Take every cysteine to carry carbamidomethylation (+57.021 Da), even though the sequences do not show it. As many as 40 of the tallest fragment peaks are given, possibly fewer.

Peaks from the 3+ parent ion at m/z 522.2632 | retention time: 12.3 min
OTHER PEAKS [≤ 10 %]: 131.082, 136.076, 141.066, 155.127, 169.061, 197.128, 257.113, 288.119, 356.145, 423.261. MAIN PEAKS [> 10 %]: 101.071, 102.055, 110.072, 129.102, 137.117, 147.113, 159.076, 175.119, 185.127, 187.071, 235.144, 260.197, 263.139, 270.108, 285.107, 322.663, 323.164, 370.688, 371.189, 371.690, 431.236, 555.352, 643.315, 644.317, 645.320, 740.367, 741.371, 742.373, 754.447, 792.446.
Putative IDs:
  ATDR(+10)FR(+10)GPDALCR(+10), 35%
  other, 65%
Annotated peaks: y5++ 322.66 | y6++ 371.19 | y5 644.32 | y6 741.37

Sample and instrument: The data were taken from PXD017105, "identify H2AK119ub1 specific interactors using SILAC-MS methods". Sample: Homo sapiens. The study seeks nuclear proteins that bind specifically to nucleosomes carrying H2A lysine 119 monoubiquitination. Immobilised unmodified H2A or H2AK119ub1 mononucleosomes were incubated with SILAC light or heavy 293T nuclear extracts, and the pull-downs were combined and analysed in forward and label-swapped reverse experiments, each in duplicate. Sample details: strain: HEK293T; material: nuclear extract pull-down; extract: mononucleosome pull-down, in-gel digest; bait: H2AK119ub1 mononucleosome and unmodified H2A mononucleosome mixed. The enzyme used for digestion was trypsin. Fragmentation by HCD; spectra measured on Q Exactive.